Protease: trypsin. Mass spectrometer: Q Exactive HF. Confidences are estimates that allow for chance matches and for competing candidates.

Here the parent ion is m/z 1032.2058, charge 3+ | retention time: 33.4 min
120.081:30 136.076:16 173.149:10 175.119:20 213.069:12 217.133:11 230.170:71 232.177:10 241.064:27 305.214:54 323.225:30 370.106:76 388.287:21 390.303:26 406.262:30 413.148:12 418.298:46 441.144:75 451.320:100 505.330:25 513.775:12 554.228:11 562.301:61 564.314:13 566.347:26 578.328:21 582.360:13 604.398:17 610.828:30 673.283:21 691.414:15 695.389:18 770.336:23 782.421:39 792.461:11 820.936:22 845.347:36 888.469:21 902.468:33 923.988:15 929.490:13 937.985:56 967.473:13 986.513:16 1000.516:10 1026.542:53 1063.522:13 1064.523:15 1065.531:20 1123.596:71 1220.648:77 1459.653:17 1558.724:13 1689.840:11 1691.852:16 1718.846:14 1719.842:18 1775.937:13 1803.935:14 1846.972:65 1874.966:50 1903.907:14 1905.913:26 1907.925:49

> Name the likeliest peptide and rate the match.
[+304.2071]-LC[+57.0215]ITSFLRDETYAPPPFSEDK[+304.2071]
Est. probability: 99%

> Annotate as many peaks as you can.
120.081 -> immonium F, 136.076 -> immonium Y, 305.214 -> intact tag, 390.303 -> a1, 418.298 -> b1, 451.320 -> y1, 513.775 -> y6^2, 562.301 -> y7^2, 566.347 -> y2, 578.328 -> b2, 610.828 -> y8^2, 673.283 -> int(PPFSED), 691.414 -> b3, 695.389 -> y3, 782.421 -> y4, 792.461 -> b4, 820.936 -> b11^2, 902.468 -> b12^2, 929.490 -> y5, 937.985 -> b13^2, 986.513 -> b14^2, 1123.596 -> y7, 1220.648 -> y8, 1775.937 -> a12, 1803.935 -> b12, 1846.972 -> a13, 1874.966 -> b13

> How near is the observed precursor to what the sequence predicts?
Using the theoretical m/z of 1032.2065, one obtains an error of -0.7 ppm.

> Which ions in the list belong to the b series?
b1, b2, b3, b4, b11, b12, b13 and b14.